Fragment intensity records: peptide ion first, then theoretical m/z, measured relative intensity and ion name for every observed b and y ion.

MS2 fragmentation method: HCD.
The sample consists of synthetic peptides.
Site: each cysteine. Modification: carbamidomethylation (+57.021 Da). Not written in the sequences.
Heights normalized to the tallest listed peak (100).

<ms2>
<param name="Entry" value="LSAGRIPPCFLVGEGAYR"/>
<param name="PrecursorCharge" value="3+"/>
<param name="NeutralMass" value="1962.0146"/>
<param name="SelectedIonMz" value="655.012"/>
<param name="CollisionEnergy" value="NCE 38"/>
<m_z>175.119 201.123 338.182 348.214 396.740 466.241 476.755 485.283 550.289 595.283 598.367 652.305 751.373 864.457 881.956 925.473 952.503 1011.526 1099.572 1171.556 1212.656 1365.662</m_z>
<I>45 29 4 10 6 41 5 23 11 11 15 100 73 27 10 21 24 14 17 3 5 4</I>
<ion>"y1" "b2" "y2" "b7^2+" "b8^2+" "y4" "b9^2+" "b5" "b10^2+" "y5" "b6" "y6" "y7" "y8" "y16^2+" "y17^2+" "b9" "y9" "b10" "y10" "b11" "y12"</ion>
</ms2>

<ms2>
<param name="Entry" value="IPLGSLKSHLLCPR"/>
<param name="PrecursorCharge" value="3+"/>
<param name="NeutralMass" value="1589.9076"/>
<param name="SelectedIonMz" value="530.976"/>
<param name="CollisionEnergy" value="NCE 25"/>
<m_z>175.119 211.144 272.172 324.228 329.689 381.250 398.218 432.202 441.734 467.279 468.282 505.782 523.821 545.286 562.324 580.364 581.366 605.840 634.351 658.370 660.379 690.893 709.461 739.419 795.429 882.461 933.552 1010.556 1046.636</m_z>
<I>1 32 3 5 2 1 4 8 6 15 2 4 14 19 4 3 1 7 88 10 1 100 1 83 2 4 1 1 1</I>
<ion>"y1" "b2" "y2" "b3" "y5^2+" "b4" "y6^2+" "y3" "y7^2+" "b9^2+" "b5" "y8^2+" "b10^2+" "y4" "y9^2+" "b11^2+" "b6" "y10^2+" "y11^2+" "y5" "b12^2+" "y12^2+" "b7" "y13^2+" "y6" "y7" "b9" "y8" "b10"</ion>
</ms2>

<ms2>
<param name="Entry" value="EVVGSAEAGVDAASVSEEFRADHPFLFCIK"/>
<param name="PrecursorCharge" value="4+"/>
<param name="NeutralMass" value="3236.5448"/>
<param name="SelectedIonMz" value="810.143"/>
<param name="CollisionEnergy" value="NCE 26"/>
<m_z>147.113 229.118 260.197 328.187 385.208 420.228 462.754 472.240 531.284 543.277 672.320 702.366 742.033 780.376 813.398 832.406 856.085 899.099 899.447 904.943 922.778 924.501 948.459 951.789 970.796 997.993 1003.819 1041.509 1061.560 1077.028 1112.546 1170.060 1219.594 1248.105 1283.623</m_z>
<I>11 100 6 18 6 6 20 6 5 8 9 6 7 25 20 69 60 32 60 9 22 21 24 13 35 11 33 29 11 34 21 55 13 36 22</I>
<ion>"y1" "b2" "y2" "b3" "b4" "y3" "y7^2+" "b5" "y8^2+" "b6" "b7" "y11^2+" "y19^3+" "y20^3+" "y21^3+" "y22^3+" "y23^3+" "y24^3+" "b10" "y14^2+" "y25^3+" "y7" "y15^2+" "y26^3+" "y27^3+" "y16^2+" "y28^3+" "y17^2+" "y8" "y18^2+" "y19^2+" "y20^2+" "y21^2+" "y22^2+" "y23^2+"</ion>
</ms2>

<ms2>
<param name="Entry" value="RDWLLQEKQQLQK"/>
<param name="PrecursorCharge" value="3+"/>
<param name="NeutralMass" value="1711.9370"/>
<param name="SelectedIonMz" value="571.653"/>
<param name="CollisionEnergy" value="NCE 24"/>
<m_z>147.113 272.135 275.171 322.690 342.695 386.737 388.255 406.724 451.259 458.215 471.246 515.288 516.314 571.299 599.322 644.373 663.352 684.383 719.894 721.412 772.468 778.925 783.923 812.441 901.510 941.484 1029.569 1069.579</m_z>
<I>35 6 11 3 10 12 7 2 8 4 5 11 9 100 8 22 23 49 20 6 14 2 29 21 18 23 10 4</I>
<ion>"y1" "b2" "y2" "y5^2+" "b5^2+" "y6^2+" "y3" "b6^2+" "y7^2+" "b3" "b7^2+" "y8^2+" "y4" "b4" "b9^2+" "y5" "b10^2+" "b5" "b11^2+" "y11^2+" "y6" "y12^2+" "b12^2+" "b6" "y7" "b7" "y8" "b8"</ion>
</ms2>

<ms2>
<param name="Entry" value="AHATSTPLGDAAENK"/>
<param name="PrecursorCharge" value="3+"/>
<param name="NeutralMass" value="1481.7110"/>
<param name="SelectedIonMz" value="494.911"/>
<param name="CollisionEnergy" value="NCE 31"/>
<m_z>147.113 209.103 231.121 261.156 280.140 333.664 381.188 390.198 390.206 418.717 457.733 461.235 468.220 476.230 532.273 569.268 647.299 704.321 779.405 817.405 914.458 951.453</m_z>
<I>16 16 2 25 9 10 12 12 12 2 34 20 9 4 28 73 18 100 5 26 9 2</I>
<ion>"y1" "b2" "y4^2+" "y2" "b3" "b7^2+" "b4" "y3" "b8^2+" "b9^2+" "y9^2+" "y4" "b5" "b10^2+" "y5" "b6" "y6" "y7" "b8" "y8" "y9" "b10"</ion>
</ms2>